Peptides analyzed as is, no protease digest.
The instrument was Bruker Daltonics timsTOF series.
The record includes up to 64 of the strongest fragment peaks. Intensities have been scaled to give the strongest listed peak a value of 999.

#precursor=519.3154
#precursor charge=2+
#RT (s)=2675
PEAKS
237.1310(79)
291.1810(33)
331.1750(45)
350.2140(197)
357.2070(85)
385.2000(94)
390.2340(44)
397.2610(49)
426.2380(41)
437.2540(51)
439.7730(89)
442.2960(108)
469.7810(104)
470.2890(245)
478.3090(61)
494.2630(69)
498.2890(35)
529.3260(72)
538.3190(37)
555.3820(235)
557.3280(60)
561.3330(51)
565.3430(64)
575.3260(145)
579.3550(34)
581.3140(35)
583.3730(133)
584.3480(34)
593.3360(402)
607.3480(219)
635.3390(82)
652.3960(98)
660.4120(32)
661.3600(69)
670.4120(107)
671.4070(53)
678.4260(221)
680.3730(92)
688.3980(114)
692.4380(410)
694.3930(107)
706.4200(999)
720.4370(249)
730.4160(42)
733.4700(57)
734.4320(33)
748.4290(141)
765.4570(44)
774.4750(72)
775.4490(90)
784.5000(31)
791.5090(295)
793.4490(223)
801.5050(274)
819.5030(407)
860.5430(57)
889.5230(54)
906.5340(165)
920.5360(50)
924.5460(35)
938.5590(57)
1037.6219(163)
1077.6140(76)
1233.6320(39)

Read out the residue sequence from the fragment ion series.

Precursor m/z 519.3154, charge 2+, neutral mass 1036.616 Da.

Start at 1.007 (a proton) and follow the b series from the N-terminus:
b2 237.1310: +236.1237 = a gap that fits H + V (order open)
b3 350.2140: +113.0830 = L/I
b4 478.3090: +128.0950 = K
b5 593.3360: +115.0270 = D
b6 706.4200: +113.0840 = L/I
b7 819.5030: +113.0830 = L/I
b8 906.5340: +87.0310 = S
Interval from the last b ion to the full peptide (MH+ less H2O): 113.08 = L/I

Together the steps give [236.1237 Da]LKDLLSL, with each open stretch written as its mass. Each L may be isoleucine.

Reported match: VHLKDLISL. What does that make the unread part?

Gap 236.1237 -> VH (236.127)
Its calculated mass is 1036.628 Da, and the precursor gives 1036.616.

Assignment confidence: very strong
Fragment assignments: 237.1310 (b(2)); 350.2140 (b(3)); 357.2070 (int(LKD)); 469.7810 (y(8)++); 470.2890 (int(LKDL)); 478.3090 (b(4)); 494.2630 (int(HLKD)); 565.3430 (a(5)); 575.3260 (b(5)-H2O); 593.3360 (b(5)); 670.4120 (y(6)-H2O); 671.4070 (y(6)-H2O isotope); 678.4260 (a(6)); 706.4200 (b(6)); 791.5090 (a(7)); 801.5050 (y(7)); 819.5030 (b(7)); 906.5340 (b(8)); 938.5590 (y(8)); 1037.6219 (prec)